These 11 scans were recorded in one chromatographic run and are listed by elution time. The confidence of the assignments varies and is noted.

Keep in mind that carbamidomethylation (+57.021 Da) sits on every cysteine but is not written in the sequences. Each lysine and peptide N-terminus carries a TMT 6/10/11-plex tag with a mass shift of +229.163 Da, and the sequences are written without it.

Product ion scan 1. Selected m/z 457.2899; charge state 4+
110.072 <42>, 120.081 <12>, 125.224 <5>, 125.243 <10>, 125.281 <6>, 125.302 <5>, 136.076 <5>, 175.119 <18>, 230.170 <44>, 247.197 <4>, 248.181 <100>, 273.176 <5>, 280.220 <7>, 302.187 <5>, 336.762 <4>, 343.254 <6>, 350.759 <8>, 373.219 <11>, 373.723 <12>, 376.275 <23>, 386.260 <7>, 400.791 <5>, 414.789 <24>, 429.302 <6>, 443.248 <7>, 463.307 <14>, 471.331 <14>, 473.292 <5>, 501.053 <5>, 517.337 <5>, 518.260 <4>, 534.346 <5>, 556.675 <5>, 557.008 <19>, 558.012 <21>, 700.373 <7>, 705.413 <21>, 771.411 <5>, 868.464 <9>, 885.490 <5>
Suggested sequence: KIQLPASTRPTR
Probability correct: 0.85
Mods: only the fixed ones | Error: +0.1 ppm
Fragment assignments:
110.072 <42> unknown, 120.081 <12> unknown, 125.224 <5> unknown, 125.243 <10> unknown, 125.281 <6> unknown, 125.302 <5> unknown, 136.076 <5> unknown, 175.119 <18> y1, 230.170 <44> whole tag, 247.197 <4> unknown, 248.181 <100> unknown, 273.176 <5> unknown, 280.220 <7> unknown, 302.187 <5> unknown, 336.762 <4> unknown, 343.254 <6> unknown, 350.759 <8> b2++, 373.219 <11> y3, 373.723 <12> unknown, 376.275 <23> unknown, 386.260 <7> unknown, 400.791 <5> unknown, 414.789 <24> b3++, 429.302 <6> unknown, 443.248 <7> y8++, 463.307 <14> unknown, 471.331 <14> b4++, 473.292 <5> unknown, 501.053 <5> unknown, 517.337 <5> unknown, 518.260 <4> unknown, 534.346 <5> unknown, 556.675 <5> unknown, 557.008 <19> unknown, 558.012 <21> unknown, 700.373 <7> y6-NH3, 705.413 <21> unknown, 771.411 <5> y7-NH3, 868.464 <9> y8-NH3, 885.490 <5> y8

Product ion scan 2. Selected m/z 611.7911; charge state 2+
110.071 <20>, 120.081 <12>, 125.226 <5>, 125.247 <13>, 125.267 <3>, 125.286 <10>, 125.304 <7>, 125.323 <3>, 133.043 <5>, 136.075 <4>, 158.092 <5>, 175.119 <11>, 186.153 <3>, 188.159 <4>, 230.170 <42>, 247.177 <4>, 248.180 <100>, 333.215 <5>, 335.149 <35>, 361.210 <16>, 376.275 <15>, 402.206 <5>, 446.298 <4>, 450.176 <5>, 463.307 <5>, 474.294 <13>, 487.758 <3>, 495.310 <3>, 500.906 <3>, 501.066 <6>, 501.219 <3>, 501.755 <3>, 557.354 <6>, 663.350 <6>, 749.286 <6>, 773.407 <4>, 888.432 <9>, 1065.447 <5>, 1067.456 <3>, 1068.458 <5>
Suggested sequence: MLPSDDCR
Probability correct: 0.80
Fragment assignments:
110.071 <20> unknown, 120.081 <12> unknown, 125.226 <5> unknown, 125.247 <13> unknown, 125.267 <3> unknown, 125.286 <10> unknown, 125.304 <7> unknown, 125.323 <3> unknown, 133.043 <5> imm C(cam), 136.075 <4> unknown, 158.092 <5> y1-NH3, 175.119 <11> y1, 186.153 <3> unknown, 188.159 <4> unknown, 230.170 <42> whole tag, 247.177 <4> unknown, 248.180 <100> unknown, 333.215 <5> a1, 335.149 <35> y2, 361.210 <16> b1, 376.275 <15> unknown, 402.206 <5> unknown, 446.298 <4> a2, 450.176 <5> y3, 463.307 <5> unknown, 474.294 <13> b2, 487.758 <3> unknown, 495.310 <3> unknown, 500.906 <3> unknown, 501.066 <6> unknown, 501.219 <3> unknown, 501.755 <3> unknown, 557.354 <6> unknown, 663.350 <6> unknown, 749.286 <6> y6, 773.407 <4> b5, 888.432 <9> b6, 1065.447 <5> unknown, 1067.456 <3> unknown, 1068.458 <5> unknown

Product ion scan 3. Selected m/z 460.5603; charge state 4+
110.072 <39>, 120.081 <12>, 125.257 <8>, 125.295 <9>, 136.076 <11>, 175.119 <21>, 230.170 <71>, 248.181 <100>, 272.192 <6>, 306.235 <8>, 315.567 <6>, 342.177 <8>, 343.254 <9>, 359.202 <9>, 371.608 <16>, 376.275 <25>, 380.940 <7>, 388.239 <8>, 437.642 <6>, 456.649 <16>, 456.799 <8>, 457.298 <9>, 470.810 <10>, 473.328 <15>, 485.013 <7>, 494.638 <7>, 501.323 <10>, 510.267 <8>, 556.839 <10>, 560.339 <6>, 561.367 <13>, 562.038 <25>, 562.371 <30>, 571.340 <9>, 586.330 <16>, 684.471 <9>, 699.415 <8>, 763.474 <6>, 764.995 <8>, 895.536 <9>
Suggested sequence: KKPVLGGLPSR
Probability correct: 0.90
Mods: only the fixed ones | Error: +2.5 ppm
Fragment assignments:
110.072 <39> unknown, 120.081 <12> unknown, 125.257 <8> unknown, 125.295 <9> unknown, 136.076 <11> unknown, 175.119 <21> y1, 230.170 <71> whole tag, 248.181 <100> unknown, 272.192 <6> unknown, 306.235 <8> unknown, 315.567 <6> b2+++, 342.177 <8> y3-NH3, 343.254 <9> unknown, 359.202 <9> y3, 371.608 <16> unknown, 376.275 <25> unknown, 380.940 <7> b4+++, 388.239 <8> unknown, 437.642 <6> b6+++, 456.649 <16> b7+++, 456.799 <8> unknown, 457.298 <9> unknown, 470.810 <10> unknown, 473.328 <15> unknown, 485.013 <7> unknown, 494.638 <7> unknown, 501.323 <10> unknown, 510.267 <8> unknown, 556.839 <10> unknown, 560.339 <6> unknown, 561.367 <13> unknown, 562.038 <25> unknown, 562.371 <30> unknown, 571.340 <9> unknown, 586.330 <16> y6, 684.471 <9> b7++, 699.415 <8> y7, 763.474 <6> unknown, 764.995 <8> unknown, 895.536 <9> y9

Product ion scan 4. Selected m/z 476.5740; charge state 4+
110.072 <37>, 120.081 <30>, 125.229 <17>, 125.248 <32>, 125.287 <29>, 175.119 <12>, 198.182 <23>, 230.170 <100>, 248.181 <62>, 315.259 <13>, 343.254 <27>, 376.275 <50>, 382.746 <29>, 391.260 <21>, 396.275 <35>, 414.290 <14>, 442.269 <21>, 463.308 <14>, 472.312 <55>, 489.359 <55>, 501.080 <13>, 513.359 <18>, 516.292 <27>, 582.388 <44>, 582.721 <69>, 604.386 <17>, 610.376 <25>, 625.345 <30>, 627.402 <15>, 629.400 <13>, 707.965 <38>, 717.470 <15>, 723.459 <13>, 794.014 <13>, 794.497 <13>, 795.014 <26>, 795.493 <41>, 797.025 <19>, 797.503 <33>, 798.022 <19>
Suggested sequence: KKLELDLK
Probability correct: 0.75
Fragment assignments:
110.072 <37> unknown, 120.081 <30> unknown, 125.229 <17> unknown, 125.248 <32> unknown, 125.287 <29> unknown, 175.119 <12> unknown, 198.182 <23> unknown, 230.170 <100> whole tag, 248.181 <62> unknown, 315.259 <13> unknown, 343.254 <27> unknown, 376.275 <50> y1, 382.746 <29> unknown, 391.260 <21> unknown, 396.275 <35> b4+++, 414.290 <14> unknown, 442.269 <21> unknown, 463.308 <14> unknown, 472.312 <55> b6+++, 489.359 <55> y2, 501.080 <13> unknown, 513.359 <18> unknown, 516.292 <27> unknown, 582.388 <44> unknown, 582.721 <69> unknown, 604.386 <17> y3, 610.376 <25> unknown, 625.345 <30> unknown, 627.402 <15> unknown, 629.400 <13> unknown, 707.965 <38> b6++, 717.470 <15> y4, 723.459 <13> unknown, 794.014 <13> unknown, 794.497 <13> unknown, 795.014 <26> unknown, 795.493 <41> unknown, 797.025 <19> unknown, 797.503 <33> unknown, 798.022 <19> unknown

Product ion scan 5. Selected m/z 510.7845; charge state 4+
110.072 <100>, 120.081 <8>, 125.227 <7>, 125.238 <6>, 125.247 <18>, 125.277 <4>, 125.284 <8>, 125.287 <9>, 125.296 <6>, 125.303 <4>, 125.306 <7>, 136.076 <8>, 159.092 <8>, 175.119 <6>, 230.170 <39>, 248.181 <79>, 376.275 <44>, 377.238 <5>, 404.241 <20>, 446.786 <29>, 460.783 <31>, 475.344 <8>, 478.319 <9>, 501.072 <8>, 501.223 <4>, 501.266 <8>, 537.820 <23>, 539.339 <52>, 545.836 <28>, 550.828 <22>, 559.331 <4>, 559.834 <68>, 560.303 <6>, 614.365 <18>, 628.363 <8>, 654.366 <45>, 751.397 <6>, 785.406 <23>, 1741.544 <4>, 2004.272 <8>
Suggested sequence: not identified

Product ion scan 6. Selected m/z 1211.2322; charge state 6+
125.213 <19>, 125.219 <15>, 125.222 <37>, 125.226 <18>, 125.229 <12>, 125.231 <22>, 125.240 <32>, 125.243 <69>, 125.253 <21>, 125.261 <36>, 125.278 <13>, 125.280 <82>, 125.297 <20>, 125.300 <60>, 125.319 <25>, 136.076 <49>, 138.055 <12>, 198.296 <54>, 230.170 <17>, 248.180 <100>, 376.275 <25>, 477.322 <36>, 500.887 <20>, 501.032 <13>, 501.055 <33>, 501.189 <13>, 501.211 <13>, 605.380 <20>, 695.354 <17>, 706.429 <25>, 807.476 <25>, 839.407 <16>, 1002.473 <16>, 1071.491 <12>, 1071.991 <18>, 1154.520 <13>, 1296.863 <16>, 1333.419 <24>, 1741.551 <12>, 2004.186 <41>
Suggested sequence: unidentified

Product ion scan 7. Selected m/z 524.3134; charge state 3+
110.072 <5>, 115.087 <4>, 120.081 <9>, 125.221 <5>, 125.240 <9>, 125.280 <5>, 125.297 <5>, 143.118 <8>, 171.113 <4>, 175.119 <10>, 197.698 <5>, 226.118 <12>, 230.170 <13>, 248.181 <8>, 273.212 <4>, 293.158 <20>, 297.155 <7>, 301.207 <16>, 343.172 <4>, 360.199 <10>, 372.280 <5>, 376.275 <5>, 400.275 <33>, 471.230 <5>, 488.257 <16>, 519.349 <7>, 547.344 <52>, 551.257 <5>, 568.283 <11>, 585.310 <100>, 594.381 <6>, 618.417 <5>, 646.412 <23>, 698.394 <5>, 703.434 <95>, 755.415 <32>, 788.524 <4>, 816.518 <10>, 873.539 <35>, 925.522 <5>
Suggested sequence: AVFVGIGLPQANR
Probability correct: 0.99
Mods: only the fixed ones | Error: -0.7 ppm
Fragment assignments:
110.072 <5> unknown, 115.087 <4> unknown, 120.081 <9> imm F, 125.221 <5> unknown, 125.240 <9> unknown, 125.280 <5> unknown, 125.297 <5> unknown, 143.118 <8> internal GI-CO, 171.113 <4> internal GI, 175.119 <10> y1, 197.698 <5> unknown, 226.118 <12> internal PQ, 230.170 <13> whole tag, 248.181 <8> unknown, 273.212 <4> a1, 293.158 <20> y5++, 297.155 <7> internal PQA, 301.207 <16> b1, 343.172 <4> y3-NH3, 360.199 <10> y3, 372.280 <5> a2, 376.275 <5> unknown, 400.275 <33> b2, 471.230 <5> y4-NH3, 488.257 <16> y4, 519.349 <7> a3, 547.344 <52> b3, 551.257 <5> unknown, 568.283 <11> y5-NH3, 585.310 <100> y5, 594.381 <6> unknown, 618.417 <5> a4, 646.412 <23> b4, 698.394 <5> y6, 703.434 <95> b5, 755.415 <32> y7, 788.524 <4> a6, 816.518 <10> b6, 873.539 <35> b7, 925.522 <5> y9

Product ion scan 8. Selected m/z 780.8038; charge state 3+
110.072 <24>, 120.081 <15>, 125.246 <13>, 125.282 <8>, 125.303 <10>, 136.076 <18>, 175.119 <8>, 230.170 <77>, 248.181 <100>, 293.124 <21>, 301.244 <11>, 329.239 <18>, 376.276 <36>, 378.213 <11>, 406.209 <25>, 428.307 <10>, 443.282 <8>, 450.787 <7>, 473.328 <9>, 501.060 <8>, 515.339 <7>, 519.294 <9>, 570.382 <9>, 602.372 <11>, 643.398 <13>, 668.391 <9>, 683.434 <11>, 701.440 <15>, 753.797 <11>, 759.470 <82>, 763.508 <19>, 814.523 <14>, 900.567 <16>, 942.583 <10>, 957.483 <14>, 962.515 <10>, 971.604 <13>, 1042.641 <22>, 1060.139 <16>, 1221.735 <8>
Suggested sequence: VVSSVLQLGNM[+15.9949]SFKK
Probability correct: 0.95
Mods: oxidation on M11 | Error: +1.7 ppm
Fragment assignments:
110.072 <24> unknown, 120.081 <15> imm F, 125.246 <13> unknown, 125.282 <8> unknown, 125.303 <10> unknown, 136.076 <18> unknown, 175.119 <8> unknown, 230.170 <77> whole tag, 248.181 <100> unknown, 293.124 <21> unknown, 301.244 <11> a1, 329.239 <18> b1, 376.276 <36> y1, 378.213 <11> unknown, 406.209 <25> unknown, 428.307 <10> b2, 443.282 <8> unknown, 450.787 <7> unknown, 473.328 <9> unknown, 501.060 <8> unknown, 515.339 <7> b3, 519.294 <9> unknown, 570.382 <9> unknown, 602.372 <11> b4, 643.398 <13> unknown, 668.391 <9> unknown, 683.434 <11> b5-H2O, 701.440 <15> b5, 753.797 <11> unknown, 759.470 <82> prec-CH4SO+++, 763.508 <19> unknown, 814.523 <14> b6, 900.567 <16> unknown, 942.583 <10> b7, 957.483 <14> unknown, 962.515 <10> unknown, 971.604 <13> unknown, 1042.641 <22> unknown, 1060.139 <16> unknown, 1221.735 <8> y7-CH4SO

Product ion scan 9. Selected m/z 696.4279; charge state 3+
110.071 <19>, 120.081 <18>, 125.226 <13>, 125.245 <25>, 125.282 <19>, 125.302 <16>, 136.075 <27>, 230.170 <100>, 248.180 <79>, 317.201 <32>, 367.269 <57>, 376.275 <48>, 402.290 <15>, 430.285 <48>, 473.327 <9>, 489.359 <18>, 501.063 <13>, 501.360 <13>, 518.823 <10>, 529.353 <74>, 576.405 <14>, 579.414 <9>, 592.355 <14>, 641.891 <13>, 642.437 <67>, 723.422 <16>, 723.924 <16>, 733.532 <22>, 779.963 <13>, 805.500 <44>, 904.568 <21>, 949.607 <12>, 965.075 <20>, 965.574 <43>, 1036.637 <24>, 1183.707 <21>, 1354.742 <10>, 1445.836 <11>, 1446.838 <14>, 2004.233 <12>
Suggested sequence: SLVIYVFSTDKK
Probability correct: 0.99
Mods: only the fixed ones | Error: -1.3 ppm
Fragment assignments:
110.071 <19> unknown, 120.081 <18> imm F, 125.226 <13> unknown, 125.245 <25> unknown, 125.282 <19> unknown, 125.302 <16> unknown, 136.075 <27> imm Y, 230.170 <100> whole tag, 248.180 <79> unknown, 317.201 <32> b1, 367.269 <57> y2++, 376.275 <48> y1, 402.290 <15> a2, 430.285 <48> b2, 473.327 <9> unknown, 489.359 <18> unknown, 501.063 <13> unknown, 501.360 <13> a3, 518.823 <10> y5++, 529.353 <74> b3, 576.405 <14> unknown, 579.414 <9> unknown, 592.355 <14> y6++, 641.891 <13> y7++, 642.437 <67> b4, 723.422 <16> y8++, 723.924 <16> y8++ iso1, 733.532 <22> y2, 779.963 <13> y9++, 805.500 <44> b5, 904.568 <21> b6, 949.607 <12> y4, 965.075 <20> unknown, 965.574 <43> unknown, 1036.637 <24> y5, 1183.707 <21> y6, 1354.742 <10> b10, 1445.836 <11> y8, 1446.838 <14> y8 iso1, 2004.233 <12> unknown

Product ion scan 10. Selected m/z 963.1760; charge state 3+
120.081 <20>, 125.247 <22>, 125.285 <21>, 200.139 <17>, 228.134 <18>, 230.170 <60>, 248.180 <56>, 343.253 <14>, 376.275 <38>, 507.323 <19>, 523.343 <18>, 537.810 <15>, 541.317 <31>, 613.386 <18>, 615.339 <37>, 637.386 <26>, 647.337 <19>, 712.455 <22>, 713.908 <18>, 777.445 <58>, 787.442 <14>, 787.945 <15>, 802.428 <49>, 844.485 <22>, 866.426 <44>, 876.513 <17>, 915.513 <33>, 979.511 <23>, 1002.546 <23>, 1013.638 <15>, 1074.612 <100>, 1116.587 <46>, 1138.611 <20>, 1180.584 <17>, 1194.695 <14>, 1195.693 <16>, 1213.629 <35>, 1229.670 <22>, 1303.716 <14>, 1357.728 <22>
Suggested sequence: M[+15.9949]LDFGGLSNLQVTQPTVGM[+15.9949]NFK
Probability correct: 0.90
Mods: oxidation on M1 and oxidation on M19 | Error: +1.3 ppm
Fragment assignments:
120.081 <20> imm F, 125.247 <22> unknown, 125.285 <21> unknown, 200.139 <17> unknown, 228.134 <18> internal GGL, 230.170 <60> whole tag, 248.180 <56> unknown, 343.253 <14> unknown, 376.275 <38> y1, 507.323 <19> unknown, 523.343 <18> y2, 537.810 <15> unknown, 541.317 <31> b3-CH4SO, 613.386 <18> unknown, 615.339 <37> unknown, 637.386 <26> y3, 647.337 <19> unknown, 712.455 <22> unknown, 713.908 <18> unknown, 777.445 <58> y5-CH4SO, 787.442 <14> unknown, 787.945 <15> unknown, 802.428 <49> b6-CH4SO, 844.485 <22> unknown, 866.426 <44> b6, 876.513 <17> y6-CH4SO, 915.513 <33> b7-CH4SO, 979.511 <23> b7, 1002.546 <23> y16-H2O++, 1013.638 <15> unknown, 1074.612 <100> y8-CH4SO, 1116.587 <46> b9-CH4SO, 1138.611 <20> y8, 1180.584 <17> b9, 1194.695 <14> unknown, 1195.693 <16> unknown, 1213.629 <35> unknown, 1229.670 <22> b10-CH4SO, 1303.716 <14> y10-CH4SO, 1357.728 <22> b11-CH4SO

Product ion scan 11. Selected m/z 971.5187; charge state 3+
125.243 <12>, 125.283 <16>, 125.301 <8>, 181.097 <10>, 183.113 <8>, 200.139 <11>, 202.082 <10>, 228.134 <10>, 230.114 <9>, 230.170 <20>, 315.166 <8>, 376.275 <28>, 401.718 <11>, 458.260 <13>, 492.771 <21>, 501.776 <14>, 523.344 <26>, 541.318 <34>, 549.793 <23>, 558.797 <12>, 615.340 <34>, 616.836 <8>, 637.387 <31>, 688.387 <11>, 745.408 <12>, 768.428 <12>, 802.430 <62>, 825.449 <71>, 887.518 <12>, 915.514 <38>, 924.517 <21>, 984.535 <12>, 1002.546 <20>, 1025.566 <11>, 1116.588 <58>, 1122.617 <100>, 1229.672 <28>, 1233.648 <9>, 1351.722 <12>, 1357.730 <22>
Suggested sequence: no confident match

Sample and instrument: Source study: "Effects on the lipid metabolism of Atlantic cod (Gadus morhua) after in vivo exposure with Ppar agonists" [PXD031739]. The sample was obtained from Gadus morhua. The sample: material: liver. The sample was digested using trypsin. The fragmentation method was HCD, and the measurements were made on Q Exactive.